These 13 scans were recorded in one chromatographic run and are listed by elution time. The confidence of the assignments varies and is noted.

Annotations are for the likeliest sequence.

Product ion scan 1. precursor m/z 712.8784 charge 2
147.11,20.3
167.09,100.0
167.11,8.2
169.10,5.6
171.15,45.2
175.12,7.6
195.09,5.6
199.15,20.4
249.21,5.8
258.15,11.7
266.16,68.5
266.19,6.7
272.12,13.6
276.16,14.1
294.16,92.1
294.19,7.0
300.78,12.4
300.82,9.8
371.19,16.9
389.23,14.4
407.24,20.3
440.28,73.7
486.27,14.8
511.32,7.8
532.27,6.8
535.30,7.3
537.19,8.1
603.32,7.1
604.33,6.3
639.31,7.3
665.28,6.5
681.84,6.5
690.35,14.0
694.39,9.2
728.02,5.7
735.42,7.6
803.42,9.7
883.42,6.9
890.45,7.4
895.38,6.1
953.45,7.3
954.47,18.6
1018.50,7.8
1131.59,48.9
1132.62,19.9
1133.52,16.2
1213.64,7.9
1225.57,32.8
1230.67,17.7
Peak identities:
mz,ion
147.11,y1+
276.16,y2+
532.27,y4+
603.32,y5+
690.35,y6+
803.42,y7+
890.45,y8+
1018.50,y9+
1131.59,y10+
1230.67,y11+
294.16,b2+
407.24,b3+
535.30,b4+
735.42,b6+
258.15,y2-H2O+
1213.64,y11-NH3+
389.23,b3-H2O+
604.33,b5-H2O+
167.09,a1+
266.16,a2+
Proposed peptide: H(+57.02)VIQSISAQQEK, fair or (+57.02)-HVIQSISAQQEK, speculative
Too few site-determining ions to place the modification firmly.

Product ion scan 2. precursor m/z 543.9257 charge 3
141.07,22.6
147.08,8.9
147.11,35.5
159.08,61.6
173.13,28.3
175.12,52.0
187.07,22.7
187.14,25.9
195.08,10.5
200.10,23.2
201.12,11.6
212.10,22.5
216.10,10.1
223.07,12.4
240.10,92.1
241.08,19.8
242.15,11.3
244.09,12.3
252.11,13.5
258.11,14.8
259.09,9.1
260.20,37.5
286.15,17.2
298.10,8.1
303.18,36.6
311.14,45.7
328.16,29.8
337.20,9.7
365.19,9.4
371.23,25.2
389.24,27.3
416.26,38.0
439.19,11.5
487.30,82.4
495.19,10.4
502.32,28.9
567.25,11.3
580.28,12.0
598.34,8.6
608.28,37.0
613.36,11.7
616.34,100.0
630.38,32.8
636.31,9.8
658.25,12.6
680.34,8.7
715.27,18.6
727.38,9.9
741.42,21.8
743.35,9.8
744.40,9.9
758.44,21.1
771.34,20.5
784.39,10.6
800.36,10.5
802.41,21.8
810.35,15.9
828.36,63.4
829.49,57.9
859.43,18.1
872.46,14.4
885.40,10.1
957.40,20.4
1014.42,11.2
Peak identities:
mz,ion
175.12,y1+
303.18,y2+
416.26,y3+
487.30,y4+
616.34,y5+
802.41,y6+
859.43,y7+
365.19,b4+
608.28,b7+
771.34,b8+
828.36,b9+
1014.42,b10+
286.15,y2-NH3+
598.34,y5-H2O+
784.39,y6-H2O+
810.35,b9-H2O+
337.20,a4+
580.28,a7+
743.35,a8+
244.09,int(GGE)
252.11,int(GGH)
Proposed peptide: IGGHGGEYGE(+57.02)EALQR, fair

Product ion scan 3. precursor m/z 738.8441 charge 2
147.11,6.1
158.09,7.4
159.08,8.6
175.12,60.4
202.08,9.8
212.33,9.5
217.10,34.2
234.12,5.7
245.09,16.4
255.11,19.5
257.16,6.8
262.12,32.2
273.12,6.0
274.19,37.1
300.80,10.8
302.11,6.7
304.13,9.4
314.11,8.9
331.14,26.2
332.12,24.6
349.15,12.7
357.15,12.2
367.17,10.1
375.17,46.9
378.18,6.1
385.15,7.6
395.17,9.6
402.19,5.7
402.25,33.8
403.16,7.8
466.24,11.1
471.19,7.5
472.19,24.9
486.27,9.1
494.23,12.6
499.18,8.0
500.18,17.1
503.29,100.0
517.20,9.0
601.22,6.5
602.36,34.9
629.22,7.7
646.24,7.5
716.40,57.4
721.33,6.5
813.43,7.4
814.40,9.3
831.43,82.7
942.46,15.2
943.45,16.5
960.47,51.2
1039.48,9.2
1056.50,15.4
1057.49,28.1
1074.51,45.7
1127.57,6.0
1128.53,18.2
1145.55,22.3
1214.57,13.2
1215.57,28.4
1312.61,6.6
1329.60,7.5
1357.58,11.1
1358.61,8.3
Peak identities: no assignments
Proposed peptide: no peptide assigned

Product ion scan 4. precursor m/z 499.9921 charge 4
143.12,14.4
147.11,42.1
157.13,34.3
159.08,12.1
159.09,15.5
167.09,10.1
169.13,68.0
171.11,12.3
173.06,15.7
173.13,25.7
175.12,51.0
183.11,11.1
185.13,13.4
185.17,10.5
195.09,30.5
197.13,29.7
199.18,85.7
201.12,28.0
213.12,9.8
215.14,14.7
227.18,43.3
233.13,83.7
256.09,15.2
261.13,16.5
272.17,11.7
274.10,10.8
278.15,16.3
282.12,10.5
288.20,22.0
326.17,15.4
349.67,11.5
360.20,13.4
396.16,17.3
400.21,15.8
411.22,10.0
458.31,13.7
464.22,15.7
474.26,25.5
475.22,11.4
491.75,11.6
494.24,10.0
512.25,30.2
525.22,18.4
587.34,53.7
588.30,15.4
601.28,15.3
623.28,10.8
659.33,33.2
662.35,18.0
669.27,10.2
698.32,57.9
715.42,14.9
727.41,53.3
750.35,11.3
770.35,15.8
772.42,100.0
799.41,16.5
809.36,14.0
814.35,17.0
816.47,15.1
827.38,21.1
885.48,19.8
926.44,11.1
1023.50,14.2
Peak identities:
mz,ion
175.12,y1+
288.20,y2+
587.34,y4+
715.42,y5+
816.47,y6+
195.09,b2+
282.12,b3+
525.22,b5+
669.27,b7+
167.09,a2+
159.09,imm. W
Proposed peptide: HGSWGSGLDM(+15.99)HTKPW(+15.99)IR, tentative or HGSWGSGLDM(+15.99)HTKP(+15.99)WIR, speculative
Too few site-determining ions to place the modification firmly.

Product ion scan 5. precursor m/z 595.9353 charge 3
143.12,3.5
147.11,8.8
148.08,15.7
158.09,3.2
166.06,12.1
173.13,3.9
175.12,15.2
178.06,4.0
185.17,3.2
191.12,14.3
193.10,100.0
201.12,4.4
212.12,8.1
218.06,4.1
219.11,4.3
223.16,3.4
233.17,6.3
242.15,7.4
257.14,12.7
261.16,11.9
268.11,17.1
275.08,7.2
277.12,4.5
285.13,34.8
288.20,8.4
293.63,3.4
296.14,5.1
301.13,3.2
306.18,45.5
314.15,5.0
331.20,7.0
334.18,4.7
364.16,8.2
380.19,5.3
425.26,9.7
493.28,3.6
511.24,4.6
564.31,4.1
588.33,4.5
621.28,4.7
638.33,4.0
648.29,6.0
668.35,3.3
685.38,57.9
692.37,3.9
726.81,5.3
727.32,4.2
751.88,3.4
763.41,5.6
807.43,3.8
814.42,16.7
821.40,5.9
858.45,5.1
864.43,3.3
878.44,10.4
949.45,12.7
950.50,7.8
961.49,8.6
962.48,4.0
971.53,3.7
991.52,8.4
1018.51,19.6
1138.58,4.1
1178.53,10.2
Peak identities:
mz,ion
175.12,y1+
288.20,y2+
425.26,y3+
588.33,y4+
685.38,y5+
814.42,y6+
961.49,y7+
1018.51,y8+
1178.53,y9+
726.81,y12++
334.18,b2+
158.09,y1-NH3+
668.35,y5-NH3+
193.10,a1+
306.18,a2+
218.06,int(GC(+57.02))
275.08,int(GGC(+57.02))
277.12,int(FE)
301.13,int(YH)
Proposed peptide: (+57.02)-YIGGC(+57.02)C(+57.02)GFEPYHIR, fair

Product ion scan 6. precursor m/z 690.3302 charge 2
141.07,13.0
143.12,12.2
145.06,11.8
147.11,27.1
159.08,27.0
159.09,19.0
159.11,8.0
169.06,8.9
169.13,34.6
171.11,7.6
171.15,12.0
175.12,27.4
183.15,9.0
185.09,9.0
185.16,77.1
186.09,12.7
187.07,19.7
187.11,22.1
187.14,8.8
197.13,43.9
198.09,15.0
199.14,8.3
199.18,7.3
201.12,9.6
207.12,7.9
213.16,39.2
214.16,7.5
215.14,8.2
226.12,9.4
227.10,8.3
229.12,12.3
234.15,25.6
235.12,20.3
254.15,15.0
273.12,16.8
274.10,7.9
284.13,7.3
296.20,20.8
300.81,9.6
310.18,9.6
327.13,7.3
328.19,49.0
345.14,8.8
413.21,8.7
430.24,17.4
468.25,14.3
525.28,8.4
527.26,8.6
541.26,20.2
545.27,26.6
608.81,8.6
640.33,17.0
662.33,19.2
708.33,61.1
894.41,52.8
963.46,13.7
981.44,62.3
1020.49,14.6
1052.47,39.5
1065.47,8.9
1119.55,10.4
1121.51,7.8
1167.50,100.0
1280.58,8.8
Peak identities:
mz,ion
175.12,y1+
430.24,y4+
545.27,y5+
708.33,y6+
894.41,y7+
981.44,y8+
1052.47,y9+
1167.50,y10+
1280.58,y11+
213.16,b2+
328.19,b3+
413.21,y4-NH3+
527.26,y5-H2O+
310.18,b3-H2O+
185.16,a2+
141.07,int(AS-H2O)
159.08,int(AS)
187.07,int(DA)
201.12,int(LD-CO)
229.12,int(LD)
274.10,int(DAS)
159.09,imm. W
Proposed peptide: VLDASWYS(+27.99)PGTR, good
PTMs: formylation on S8; Elemental formula: C62H90N16O20; Precursor mass error: -4.3 ppm; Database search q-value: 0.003; Protein: Thiosulfate sulfurtransferase (Tst, P24329); Order not fixed by the main ion series: P9-T11

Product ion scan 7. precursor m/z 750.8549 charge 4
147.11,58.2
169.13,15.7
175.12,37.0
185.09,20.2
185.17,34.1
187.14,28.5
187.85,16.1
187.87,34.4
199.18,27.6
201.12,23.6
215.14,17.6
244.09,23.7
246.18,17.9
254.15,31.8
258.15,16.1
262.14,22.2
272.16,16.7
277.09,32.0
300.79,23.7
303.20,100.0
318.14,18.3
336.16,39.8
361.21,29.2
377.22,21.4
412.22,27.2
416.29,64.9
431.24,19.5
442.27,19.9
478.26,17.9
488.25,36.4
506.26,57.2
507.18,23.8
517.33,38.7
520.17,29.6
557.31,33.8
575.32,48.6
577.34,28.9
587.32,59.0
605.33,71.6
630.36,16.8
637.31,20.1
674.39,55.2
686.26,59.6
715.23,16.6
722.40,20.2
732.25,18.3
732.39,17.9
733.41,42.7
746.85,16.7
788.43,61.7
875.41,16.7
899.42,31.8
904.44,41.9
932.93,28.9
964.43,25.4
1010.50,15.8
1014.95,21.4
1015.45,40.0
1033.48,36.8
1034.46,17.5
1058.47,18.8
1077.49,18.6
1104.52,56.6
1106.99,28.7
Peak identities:
mz,ion
147.11,y1+
262.14,y2+
361.21,y3+
904.44,y8+
1033.48,y9+
1104.52,y10+
964.43,y17++
1014.95,y18++
1058.47,y19++
1106.99,y20++
875.41,y24+++
377.22,b3+
575.32,b5+
674.39,b6+
788.43,b7+
899.42,b16++
1077.49,b20++
557.31,b5-H2O+
746.85,b14-NH3++
412.22,int(PTVN)
1015.45,y18++ isotope
Proposed peptide: KTFPTVNPSTGEVIC(+57.02)QVAEGNKEDVDK with a calcium ion in place of two protons (+37.947 Da); the site is not settled, good
Protein: Aldehyde dehydrogenase, mitochondrial (Aldh2, P11884)

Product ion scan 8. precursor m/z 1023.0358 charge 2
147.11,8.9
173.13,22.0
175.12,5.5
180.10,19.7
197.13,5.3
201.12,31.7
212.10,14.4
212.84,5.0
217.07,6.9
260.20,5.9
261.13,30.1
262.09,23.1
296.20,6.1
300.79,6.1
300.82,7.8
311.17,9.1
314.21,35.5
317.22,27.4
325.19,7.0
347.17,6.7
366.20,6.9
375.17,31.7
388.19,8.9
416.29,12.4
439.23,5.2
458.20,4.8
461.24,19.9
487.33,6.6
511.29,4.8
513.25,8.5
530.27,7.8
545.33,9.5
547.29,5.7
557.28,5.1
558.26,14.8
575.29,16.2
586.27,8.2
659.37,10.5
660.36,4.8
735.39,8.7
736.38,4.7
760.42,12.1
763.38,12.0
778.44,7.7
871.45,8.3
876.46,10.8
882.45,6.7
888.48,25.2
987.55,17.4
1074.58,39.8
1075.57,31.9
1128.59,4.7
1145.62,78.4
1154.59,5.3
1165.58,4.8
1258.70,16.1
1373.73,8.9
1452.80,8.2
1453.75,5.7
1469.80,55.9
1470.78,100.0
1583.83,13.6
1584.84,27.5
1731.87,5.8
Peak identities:
mz,ion
147.11,y1+
260.20,y2+
317.22,y3+
416.29,y4+
545.33,y5+
659.37,y6+
760.42,y7+
888.48,y8+
987.55,y9+
1074.58,y10+
1145.62,y11+
1258.70,y12+
1373.73,y13+
1470.78,y14+
1584.84,y15+
1731.87,y16+
201.12,b2+
314.21,b3+
461.24,b4+
575.29,b5+
871.45,y8-NH3+
1128.59,y11-NH3+
1452.80,y14-H2O+
1453.75,y14-NH3+
296.20,b3-H2O+
511.29,b5-CH4SO+
557.28,b5-H2O+
558.26,b5-NH3+
882.45,b8-H2O+
173.13,a2+
547.29,a5+
212.10,int(NP)
261.13,int(LM(+15.99))
262.09,int(M(+15.99)N)
375.17,int(LM(+15.99)N)
Proposed peptide: TVLM(+15.99)NPN(+0.98)IASVQTNEVGLK, firm
PTMs: oxidation on M4 and deamidation on N7; Elemental formula: C87H149N23O31S; Precursor mass error: +2.9 ppm; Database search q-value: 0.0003; Protein: Carbamoyl-phosphate synthase [ammonia], mitochondrial (Cps1, P07756); Order not fixed by the main ion series: T1-V2

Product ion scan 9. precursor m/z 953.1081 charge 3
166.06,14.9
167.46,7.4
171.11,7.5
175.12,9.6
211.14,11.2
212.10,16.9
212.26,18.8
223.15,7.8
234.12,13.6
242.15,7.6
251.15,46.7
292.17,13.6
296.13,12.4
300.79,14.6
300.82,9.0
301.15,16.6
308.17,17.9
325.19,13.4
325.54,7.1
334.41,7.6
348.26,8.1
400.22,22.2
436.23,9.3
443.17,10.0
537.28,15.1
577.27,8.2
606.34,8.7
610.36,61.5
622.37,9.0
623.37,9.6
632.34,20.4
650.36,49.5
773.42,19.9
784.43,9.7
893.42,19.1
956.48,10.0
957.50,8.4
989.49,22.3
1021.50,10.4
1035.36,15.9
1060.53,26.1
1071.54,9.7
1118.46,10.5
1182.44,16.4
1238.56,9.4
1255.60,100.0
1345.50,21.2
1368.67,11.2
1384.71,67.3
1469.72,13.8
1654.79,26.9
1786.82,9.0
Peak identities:
mz,ion
301.15,y3+
400.22,y4+
610.36,y6+
773.42,y7+
989.49,y9+
1060.53,y10+
1384.71,y13+
296.13,b3+
443.17,b4+
1182.44,b10+
1345.50,b11+
325.19,int(PNL)
Proposed peptide: GTHM(+15.99)ENAYDFYKPNLASEYPLVD(-18.01)GK, tentative

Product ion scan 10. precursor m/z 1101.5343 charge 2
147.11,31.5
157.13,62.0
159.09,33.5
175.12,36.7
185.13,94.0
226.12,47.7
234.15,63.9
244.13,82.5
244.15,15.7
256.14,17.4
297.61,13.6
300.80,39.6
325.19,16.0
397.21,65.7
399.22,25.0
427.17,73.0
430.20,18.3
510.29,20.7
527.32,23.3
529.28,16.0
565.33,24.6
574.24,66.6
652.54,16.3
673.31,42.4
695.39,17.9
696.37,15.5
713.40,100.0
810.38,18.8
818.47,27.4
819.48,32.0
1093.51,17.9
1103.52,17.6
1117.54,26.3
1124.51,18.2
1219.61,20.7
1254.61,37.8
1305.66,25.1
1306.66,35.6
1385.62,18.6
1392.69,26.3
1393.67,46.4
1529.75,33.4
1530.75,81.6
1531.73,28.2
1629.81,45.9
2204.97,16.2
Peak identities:
mz,ion
175.12,y1+
818.47,y8+
1305.66,y13+
1392.69,y14+
1529.75,y15+
427.17,b3+
574.24,b4+
673.31,b5+
810.38,b6+
226.12,int(VSG-H2O)
244.13,int(VSG)
1306.66,y13+ isotope
Proposed peptide: (+27.99)-NFHFVHSSADVDSVVSGTLR, tentative

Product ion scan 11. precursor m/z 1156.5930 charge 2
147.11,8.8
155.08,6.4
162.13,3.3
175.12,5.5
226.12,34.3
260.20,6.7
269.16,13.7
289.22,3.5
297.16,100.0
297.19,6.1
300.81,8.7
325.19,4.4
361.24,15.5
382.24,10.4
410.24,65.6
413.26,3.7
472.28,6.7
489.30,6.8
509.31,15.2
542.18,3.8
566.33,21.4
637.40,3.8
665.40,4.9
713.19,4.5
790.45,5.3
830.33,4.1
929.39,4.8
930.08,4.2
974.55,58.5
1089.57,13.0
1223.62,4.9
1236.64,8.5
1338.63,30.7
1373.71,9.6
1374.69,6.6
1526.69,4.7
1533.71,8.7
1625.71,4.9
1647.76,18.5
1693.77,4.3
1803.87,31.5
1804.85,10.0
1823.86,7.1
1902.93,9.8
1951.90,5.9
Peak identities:
mz,ion
147.11,y1+
260.20,y2+
361.24,y3+
489.30,y4+
974.55,y9+
1089.57,y10+
1236.64,y11+
1373.71,y12+
1533.71,y13+
1647.76,y14+
1803.87,y16+
1902.93,y17+
155.08,b2+
226.12,b3+
297.16,b4+
410.24,b5+
509.31,b6+
566.33,b7+
665.40,b8+
1223.62,b12+
1338.63,b13+
1823.86,b18+
1951.90,b19+
472.28,y4-NH3+
1693.77,b17-NH3+
269.16,a4+
382.24,a5+
637.40,a8+
Proposed peptide: (+26.02)-AGAAIVGVNC(+57.02)HFDPSTSLQTIK, good
PTMs: an acetaldehyde adduct on the N-terminus and carbamidomethylation on C10; Precursor mass error: +3.6 ppm; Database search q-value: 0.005; Order not fixed by the main ion series: A1-G2, P14-L18

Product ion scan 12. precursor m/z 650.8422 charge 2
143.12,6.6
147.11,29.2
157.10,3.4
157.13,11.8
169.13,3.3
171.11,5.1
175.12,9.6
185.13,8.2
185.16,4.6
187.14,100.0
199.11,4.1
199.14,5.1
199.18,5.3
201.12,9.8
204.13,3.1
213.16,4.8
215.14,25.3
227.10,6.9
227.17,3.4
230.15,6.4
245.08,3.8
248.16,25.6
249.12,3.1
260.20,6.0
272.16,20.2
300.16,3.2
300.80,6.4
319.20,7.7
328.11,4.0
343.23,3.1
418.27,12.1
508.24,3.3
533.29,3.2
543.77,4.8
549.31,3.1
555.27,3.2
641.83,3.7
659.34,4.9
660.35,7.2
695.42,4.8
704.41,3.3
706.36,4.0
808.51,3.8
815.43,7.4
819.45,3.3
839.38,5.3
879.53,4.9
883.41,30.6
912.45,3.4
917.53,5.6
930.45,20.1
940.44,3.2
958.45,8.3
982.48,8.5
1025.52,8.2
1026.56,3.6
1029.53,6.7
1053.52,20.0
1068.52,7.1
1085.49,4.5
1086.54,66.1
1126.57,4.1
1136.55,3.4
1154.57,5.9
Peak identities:
mz,ion
147.11,y1+
248.16,y2+
319.20,y3+
418.27,y4+
555.27,y5+
815.43,y7+
930.45,y8+
1029.53,y9+
1086.54,y10+
543.77,y10++
215.14,b2+
272.16,b3+
883.41,b8+
982.48,b9+
1053.52,b10+
1154.57,b11+
230.15,y2-H2O+
912.45,y8-H2O+
1068.52,y10-H2O+
1136.55,b11-H2O+
187.14,a2+
1025.52,a10+
1126.57,a11+
641.83,prec-H2O++
143.12,int(LG-CO)
157.10,int(GV)
171.11,int(LG)
Proposed peptide: TLGVDFIDVATK + a sodium ion in place of a proton (+21.982 Da) (site open), good
Protein: Carbamoyl-phosphate synthase [ammonia], mitochondrial (Cps1, P07756)

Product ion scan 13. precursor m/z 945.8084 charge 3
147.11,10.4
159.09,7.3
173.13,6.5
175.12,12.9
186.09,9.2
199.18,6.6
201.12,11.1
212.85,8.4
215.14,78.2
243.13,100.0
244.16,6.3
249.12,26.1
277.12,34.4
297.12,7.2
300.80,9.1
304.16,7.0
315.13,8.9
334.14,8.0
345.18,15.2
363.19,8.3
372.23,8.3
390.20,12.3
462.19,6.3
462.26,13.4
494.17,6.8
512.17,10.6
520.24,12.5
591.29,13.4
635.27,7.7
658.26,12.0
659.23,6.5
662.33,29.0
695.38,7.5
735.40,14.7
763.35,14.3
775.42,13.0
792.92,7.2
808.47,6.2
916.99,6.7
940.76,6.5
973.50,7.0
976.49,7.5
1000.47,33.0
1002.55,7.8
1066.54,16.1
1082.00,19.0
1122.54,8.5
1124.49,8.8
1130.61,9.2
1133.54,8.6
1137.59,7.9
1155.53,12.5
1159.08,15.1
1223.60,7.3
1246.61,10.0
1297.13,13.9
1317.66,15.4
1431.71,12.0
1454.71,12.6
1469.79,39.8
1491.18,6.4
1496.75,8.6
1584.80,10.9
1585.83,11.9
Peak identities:
mz,ion
147.11,y1+
363.19,y3+
462.26,y4+
591.29,y5+
662.33,y6+
775.42,y7+
1002.55,y9+
1130.61,y10+
1469.79,y13+
735.40,y13++
1584.80,y14+
792.92,y14++
973.50,y17++
1066.54,y19++
1159.08,y21++
1223.60,y22++
1297.13,y23++
243.13,b2+
390.20,b3+
345.18,y3-H2O+
215.14,a2+
186.09,int(GQ)
249.12,int(EF-CO)
277.12,int(EF)
297.12,int(EGQ-H2O)
315.13,int(EGQ)
334.14,int(FEG)
695.38,int(PNKQNL)
Proposed peptide: IEFEGQSVDFVDPNKQNLIAEVS(+27.99)TK, tentative or IEFEGQSVDFVDPNKQNLIAEVST(+27.99)K, tentative
Too few site-determining ions to place the modification firmly.
Protein: Carbamoyl-phosphate synthase [ammonia], mitochondrial (Cps1, P07756)

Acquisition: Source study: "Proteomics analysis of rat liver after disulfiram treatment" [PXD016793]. The sample was prepared from Rattus norvegicus. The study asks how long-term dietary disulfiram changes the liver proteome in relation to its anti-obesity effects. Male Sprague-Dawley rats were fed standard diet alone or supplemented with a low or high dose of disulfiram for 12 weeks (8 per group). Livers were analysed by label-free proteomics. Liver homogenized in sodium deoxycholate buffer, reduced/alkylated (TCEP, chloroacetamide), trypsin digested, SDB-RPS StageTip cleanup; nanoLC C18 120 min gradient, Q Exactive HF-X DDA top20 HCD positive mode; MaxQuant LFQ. The sample: strain: Sprague-Dawley; material: liver; treatment: disulfiram; dose: 100 mg/kg body weight; medium: standard diet; time: 12 weeks. Proteins were digested with trypsin. These are HCD spectra.